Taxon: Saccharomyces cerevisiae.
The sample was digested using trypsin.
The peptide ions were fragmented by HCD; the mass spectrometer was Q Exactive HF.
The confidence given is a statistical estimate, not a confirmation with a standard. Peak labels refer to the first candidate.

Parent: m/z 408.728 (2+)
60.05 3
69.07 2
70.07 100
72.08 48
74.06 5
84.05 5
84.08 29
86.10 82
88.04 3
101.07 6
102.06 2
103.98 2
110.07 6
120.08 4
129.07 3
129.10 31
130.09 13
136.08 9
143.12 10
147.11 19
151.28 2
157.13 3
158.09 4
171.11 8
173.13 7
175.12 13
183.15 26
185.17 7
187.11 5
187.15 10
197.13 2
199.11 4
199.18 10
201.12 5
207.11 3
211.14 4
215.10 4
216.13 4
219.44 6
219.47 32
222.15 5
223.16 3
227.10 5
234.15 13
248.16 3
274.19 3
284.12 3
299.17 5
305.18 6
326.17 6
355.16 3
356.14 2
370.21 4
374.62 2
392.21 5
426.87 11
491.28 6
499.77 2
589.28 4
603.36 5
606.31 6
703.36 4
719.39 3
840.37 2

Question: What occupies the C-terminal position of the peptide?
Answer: Lysine, i.e. K.

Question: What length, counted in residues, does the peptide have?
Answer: It contains 8 residues.

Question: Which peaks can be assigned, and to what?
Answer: [(147.11, "y1 +K"), (234.15, "y2 +S"), (305.18, "y3 +A"), (392.21, "y4 +S"), (491.28, "y5 +V"), (606.31, "y6 +D"), (719.39, "y7 +L"), (211.14, "b2 +PL"), (326.17, "b3 +D"), (129.10, "y1-H2O"), (130.09, "y1-NH3"), (216.13, "y2-H2O"), (589.28, "y6-NH3"), (183.15, "a2"), (187.11, "int VS"), (215.10, "int DV"), (60.05, "immonium S"), (70.07, "immonium P"), (72.08, "immonium V"), (84.08, "immonium K-NH3"), (86.10, "immonium L/I"), (88.04, "immonium D")]

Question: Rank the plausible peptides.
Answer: PLDVSASK, probability 99%

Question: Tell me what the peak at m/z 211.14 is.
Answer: The peak at m/z 211.14 belongs to b2, i.e. the first 2 residues (PL), charge 1+.

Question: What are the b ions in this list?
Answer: b2 and b3.

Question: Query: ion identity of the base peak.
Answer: For m/z 70.07, the assignment is immonium P: the immonium ion of proline.

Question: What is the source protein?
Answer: Transposon Ty1-DR6 Gag polyprotein (TY1A-DR6, P0CX70), residues 32 to 39; number of other genes with the same peptide: 47.